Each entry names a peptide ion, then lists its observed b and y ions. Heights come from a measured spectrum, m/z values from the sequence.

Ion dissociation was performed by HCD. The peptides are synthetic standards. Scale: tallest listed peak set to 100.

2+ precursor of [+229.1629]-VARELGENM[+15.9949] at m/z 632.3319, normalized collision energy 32
- 166.053 51 y1
- 280.096 23 y2
- 343.213 26 b4²⁺
- 399.755 8 b5²⁺
- 428.266 13 b6²⁺
- 492.787 81 b7²⁺
- 549.809 100 b8²⁺
- 556.377 7 b3
- 685.419 27 b4
- 855.525 19 b6
- 984.568 65 b7
- 1098.610 35 b8

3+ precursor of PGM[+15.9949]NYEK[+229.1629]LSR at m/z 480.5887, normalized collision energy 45
- 155.081 96 b2
- 175.119 100 y1
- 262.151 27 y2
- 302.117 11 b3
- 366.750 37 y4²⁺
- 375.235 23 y3
- 416.160 3 b4
- 431.271 17 y5²⁺
- 512.803 20 y6²⁺
- 569.825 24 y7²⁺
- 732.493 5 y4
- 1024.599 5 y6
- 1138.642 2 y7

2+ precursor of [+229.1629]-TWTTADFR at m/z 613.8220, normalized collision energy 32
- 175.119 7 y1
- 322.187 100 y2
- 331.218 8 b1
- 517.297 4 b2
- 618.345 4 b3
- 710.347 2 y6
- 719.393 4 b4
- 790.430 3 b5
- 896.426 4 y7
- 905.457 59 b6
- 1052.525 2 b7

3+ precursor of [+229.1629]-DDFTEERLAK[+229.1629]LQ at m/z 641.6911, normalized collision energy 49
- 147.076 7 y1
- 345.197 50 b1
- 460.224 100 b2
- 479.324 2 y6²⁺
- 543.845 3 y7²⁺
- 561.767 3 b7²⁺
- 607.292 25 b3
- 617.418 5 y3
- 688.456 5 y4
- 708.340 12 b4
- 801.540 5 y5
- 837.383 11 b5
- 966.425 6 b6

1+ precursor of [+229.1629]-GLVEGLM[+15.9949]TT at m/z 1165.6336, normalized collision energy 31
- 287.192 14 b1
- 368.149 2 y3
- 400.276 56 b2
- 499.344 68 b3
- 628.387 91 b4
- 685.408 80 b5
- 798.492 100 b6
- 945.528 19 b7
- 1046.575 8 b8

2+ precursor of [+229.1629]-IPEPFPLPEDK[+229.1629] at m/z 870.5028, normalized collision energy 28
- 343.254 100 b1
- 376.276 24 y1
- 440.307 1 b2
- 464.271 4 y6²⁺
- 491.303 4 y2
- 569.350 16 b3
- 586.332 11 y8²⁺
- 699.379 21 y10²⁺
- 717.398 15 y4
- 813.471 5 b5
- 927.535 10 y6
- 1171.656 6 y8
- 1364.730 1 b10
- 1397.751 7 y10

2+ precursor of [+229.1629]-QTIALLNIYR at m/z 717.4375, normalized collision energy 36
- 175.119 54 y1
- 338.182 10 y2
- 358.229 50 b1
- 451.266 6 y3
- 459.276 37 b2
- 565.309 9 y4
- 572.361 36 b3
- 643.398 81 b4
- 678.393 13 y5
- 756.482 100 b5
- 791.477 18 y6
- 862.515 43 y7
- 869.566 43 b6
- 975.599 37 y8
- 983.609 67 b7
- 1076.646 78 y9
- 1096.693 17 b8
- 1259.756 15 b9